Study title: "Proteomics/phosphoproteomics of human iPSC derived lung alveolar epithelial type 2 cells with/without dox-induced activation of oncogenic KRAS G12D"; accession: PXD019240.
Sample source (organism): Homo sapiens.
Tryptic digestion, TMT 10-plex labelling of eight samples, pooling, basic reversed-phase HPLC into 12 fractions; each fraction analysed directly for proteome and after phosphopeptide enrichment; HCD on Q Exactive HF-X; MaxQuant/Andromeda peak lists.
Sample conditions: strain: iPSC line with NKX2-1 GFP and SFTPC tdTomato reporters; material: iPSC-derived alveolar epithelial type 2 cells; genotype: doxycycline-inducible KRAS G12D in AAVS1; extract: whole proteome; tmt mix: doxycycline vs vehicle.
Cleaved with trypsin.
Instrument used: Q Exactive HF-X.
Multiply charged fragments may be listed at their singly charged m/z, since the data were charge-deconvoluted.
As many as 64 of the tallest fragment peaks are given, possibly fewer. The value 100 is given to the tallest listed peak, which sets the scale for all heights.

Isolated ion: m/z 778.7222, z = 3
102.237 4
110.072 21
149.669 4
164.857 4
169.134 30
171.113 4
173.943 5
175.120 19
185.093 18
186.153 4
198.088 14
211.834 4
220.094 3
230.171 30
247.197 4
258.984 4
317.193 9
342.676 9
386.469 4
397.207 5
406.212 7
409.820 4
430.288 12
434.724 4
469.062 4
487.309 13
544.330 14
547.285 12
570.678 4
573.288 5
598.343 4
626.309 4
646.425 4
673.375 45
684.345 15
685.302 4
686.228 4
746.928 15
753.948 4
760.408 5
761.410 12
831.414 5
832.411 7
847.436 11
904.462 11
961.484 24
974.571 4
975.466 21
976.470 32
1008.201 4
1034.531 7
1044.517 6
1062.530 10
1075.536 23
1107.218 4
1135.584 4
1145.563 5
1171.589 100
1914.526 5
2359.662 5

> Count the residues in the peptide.
Residues: 22.

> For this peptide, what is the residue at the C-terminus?
R = arginine.

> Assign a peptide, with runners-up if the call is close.
[TMT6plex]-SLGGESSGGTTPVGSFHTEAAR
Assignment confidence: firm, 99%

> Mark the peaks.
y11: 1171.589
b5: 673.375
whole tag: 230.171
b9: 961.484
imm(H): 110.072
y9: 975.466
y1: 175.120
y6: 684.345
b4: 544.330
b3: 487.309
y5: 547.285
b2: 430.288
b8: 904.462
b7: 847.436
b10: 1062.530
y3: 317.193
y6²⁺: 342.676
a10: 1034.531
b10-H2O: 1044.517
b11-H2O: 1145.563
y7: 831.414
b6: 760.408
internal LG: 171.113

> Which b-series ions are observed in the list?
b2, b3, b4, b5, b6, b7, b8, b9 and b10.

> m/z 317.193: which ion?
For m/z 317.193, the assignment is y3: the last 3 residues (AAR), charge 1+.

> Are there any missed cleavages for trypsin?
Zero.

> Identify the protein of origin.
Rho guanine nucleotide exchange factor 11 (ARHGEF11, O15085), residues 1452 to 1473.